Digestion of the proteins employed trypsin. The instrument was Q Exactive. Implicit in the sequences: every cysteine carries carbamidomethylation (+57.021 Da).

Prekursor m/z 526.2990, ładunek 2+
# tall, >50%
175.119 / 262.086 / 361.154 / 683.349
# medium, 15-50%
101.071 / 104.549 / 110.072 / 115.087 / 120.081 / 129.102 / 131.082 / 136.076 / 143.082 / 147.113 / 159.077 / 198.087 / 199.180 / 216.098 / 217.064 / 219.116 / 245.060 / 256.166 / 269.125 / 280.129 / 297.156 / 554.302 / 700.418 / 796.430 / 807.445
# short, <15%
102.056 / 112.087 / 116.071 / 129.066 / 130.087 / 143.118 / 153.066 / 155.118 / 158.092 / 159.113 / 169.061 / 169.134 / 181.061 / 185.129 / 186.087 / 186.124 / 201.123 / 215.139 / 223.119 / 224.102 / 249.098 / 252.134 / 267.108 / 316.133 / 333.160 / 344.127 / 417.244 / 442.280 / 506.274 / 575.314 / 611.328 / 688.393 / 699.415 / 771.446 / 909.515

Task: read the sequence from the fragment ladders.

The precursor, m/z 526.2990 with charge state 2+, has neutral mass 1050.583 Da.

y ions in order from the C-terminus, measured from water plus a proton (19.018):
y1 175.119: +156.101 = R
y3 417.244: +242.125 = a gap (could be E + L/I, or K + N, in either order)
y4 554.302: +137.058 = H
y5 683.349: +129.047 = E
y6 796.430: +113.081 = L/I
y7 909.515: +113.085 = L/I
MH+ minus the last y ion: 142.08 = maybe A + A

Start at 1.007 (a proton) and follow the b series from the N-terminus:
b2 143.082: +142.075 = maybe A + A
b3 256.166: +113.084 = L/I

So far the sequence reads {142.075}LLEH{242.125}R, with masses in place of the unread parts. I and L are not distinguished.

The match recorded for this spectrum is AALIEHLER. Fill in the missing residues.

AA accounts for the 142.075 gap (calc. 142.074).
LE accounts for the 242.125 gap (calc. 242.127).
The peptide's calculated mass is 1050.582 Da.

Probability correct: 99%
Peak assignments: 102.056 [Imm-E], 110.072 [Imm-H], 112.087 [Imm-R-NH3], 115.087 [a2], 143.082 [b2], 158.092 [y1-NH3], 175.119 [y1], 256.166 [b3], 417.244 [y3], 554.302 [y4], 683.349 [y5], 796.430 [y6], 909.515 [y7]